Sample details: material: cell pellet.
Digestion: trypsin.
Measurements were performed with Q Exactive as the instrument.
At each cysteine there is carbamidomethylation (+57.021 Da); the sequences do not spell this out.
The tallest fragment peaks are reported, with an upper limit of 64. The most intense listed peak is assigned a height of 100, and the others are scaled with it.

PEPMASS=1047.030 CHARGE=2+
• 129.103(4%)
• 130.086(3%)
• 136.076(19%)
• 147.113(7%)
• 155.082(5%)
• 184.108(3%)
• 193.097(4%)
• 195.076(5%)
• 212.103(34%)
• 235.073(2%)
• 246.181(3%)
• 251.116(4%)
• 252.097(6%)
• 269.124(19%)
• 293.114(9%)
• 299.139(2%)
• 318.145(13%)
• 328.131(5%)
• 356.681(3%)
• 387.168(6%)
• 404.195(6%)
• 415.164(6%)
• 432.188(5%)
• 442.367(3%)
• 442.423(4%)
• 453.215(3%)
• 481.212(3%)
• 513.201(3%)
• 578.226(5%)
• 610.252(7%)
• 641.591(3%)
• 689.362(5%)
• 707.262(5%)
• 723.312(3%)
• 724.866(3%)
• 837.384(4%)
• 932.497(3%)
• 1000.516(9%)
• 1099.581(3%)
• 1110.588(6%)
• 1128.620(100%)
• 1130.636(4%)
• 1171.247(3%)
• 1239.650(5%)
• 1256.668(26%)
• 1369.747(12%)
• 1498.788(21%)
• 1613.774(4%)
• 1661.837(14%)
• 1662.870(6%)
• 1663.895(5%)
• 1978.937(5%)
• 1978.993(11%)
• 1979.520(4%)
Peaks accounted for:
147.113	y(1)
246.181	y(2)
689.362	y(7)
932.497	y(9)
1128.620	y(11)
1256.668	y(12)
1369.747	y(13)
1498.788	y(14)
1661.837	y(15)
1978.993	y(18)
212.103	b(2)
269.124	b(3)
432.188	b(4)
837.384	b(7)
129.103	y(1)-H2O
130.086	y(1)-NH3
1110.588	y(11)-H2O
1239.650	y(12)-NH3
195.076	b(2)-NH3
251.116	b(3)-H2O
252.097	b(3)-NH3
415.164	b(4)-NH3
578.226	b(5)-NH3
707.262	b(6)-NH3
184.108	a(2)
404.195	a(4)
155.082	internal PG
293.114	internal YE
318.145	internal PGY
513.201	internal GYYE
610.252	internal PGYYE
136.076	immonium Y
Sequence: NPGYYELQPVSRPAGMSVK
How sure: 0.99
Observed mass: 2092.045 Da